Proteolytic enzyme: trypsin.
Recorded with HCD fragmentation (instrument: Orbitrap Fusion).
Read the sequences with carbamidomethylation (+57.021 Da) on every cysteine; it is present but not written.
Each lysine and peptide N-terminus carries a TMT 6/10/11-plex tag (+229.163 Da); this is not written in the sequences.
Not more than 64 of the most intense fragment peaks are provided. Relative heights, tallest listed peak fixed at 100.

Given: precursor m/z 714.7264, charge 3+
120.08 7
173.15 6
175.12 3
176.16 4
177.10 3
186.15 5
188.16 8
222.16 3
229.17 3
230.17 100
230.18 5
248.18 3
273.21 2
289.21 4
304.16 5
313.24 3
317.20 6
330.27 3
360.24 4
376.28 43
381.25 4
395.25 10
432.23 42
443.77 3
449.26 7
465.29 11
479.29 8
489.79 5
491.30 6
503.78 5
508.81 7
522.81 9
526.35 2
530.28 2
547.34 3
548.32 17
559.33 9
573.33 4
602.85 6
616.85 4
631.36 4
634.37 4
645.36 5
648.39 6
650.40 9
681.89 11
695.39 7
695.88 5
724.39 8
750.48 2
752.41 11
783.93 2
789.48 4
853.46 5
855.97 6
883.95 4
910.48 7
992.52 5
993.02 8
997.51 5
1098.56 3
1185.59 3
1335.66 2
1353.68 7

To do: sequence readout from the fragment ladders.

Since the precursor at m/z 714.7264 has charge 3+, its neutral mass is 2141.157 Da.

y ladder (C-terminus first), start = water + proton (19.018):
y1 376.28: +357.26 = K(+229.16)
y2 491.30: +115.02 = D
y3 548.32: +57.02 = G
y4 695.39: +147.07 = F
y5 752.41: +57.02 = G
y6 853.46: +101.05 = T
y7 910.48: +57.02 = G
y8 997.51: +87.03 = S
y9 1098.56: +101.05 = T
y10 1185.59: +87.03 = S
y12 1353.68: +168.09 = possibly A + P
From the last y ion to the whole peptide (MH+): 788.48 = an unread stretch

b-ion ladder, read starting at the N-terminus, from a single proton (1.007):
b1 317.20: +316.19 = S with the terminal +229.16
b2 432.23: +115.03 = D
b3 789.48: +357.25 = K(+229.16)

Combined: SDK[gap 168.09]STSGTGFGDK. These steps give only the mass of each gap.

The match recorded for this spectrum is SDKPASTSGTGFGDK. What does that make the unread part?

168.09 Da is PA, whose residues add up to 168.090.
Its calculated mass is 2141.157 Da, and the precursor gives 2141.157.

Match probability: 0.99
Peak assignments:
| m/z | ion |
|---|---|
| 376.28 | y1+ |
| 491.30 | y2+ |
| 548.32 | y3+ |
| 695.39 | y4+ |
| 752.41 | y5+ |
| 853.46 | y6+ |
| 910.48 | y7+ |
| 997.51 | y8+ |
| 1098.56 | y9+ |
| 1185.59 | y10+ |
| 1353.68 | y12+ |
| 855.97 | y13++ |
| 317.20 | b1+ |
| 432.23 | b2+ |
| 789.48 | b3+ |
| 395.25 | b3++ |
| 443.77 | b4++ |
| 479.29 | b5++ |
| 522.81 | b6++ |
| 573.33 | b7++ |
| 616.85 | b8++ |
| 645.36 | b9++ |
| 695.88 | b10++ |
| 724.39 | b11++ |
| 883.95 | b14++ |
| 289.21 | a1+ |
| 526.35 | internal KPA |
| 120.08 | Imm-F |
| 230.17 | whole tag |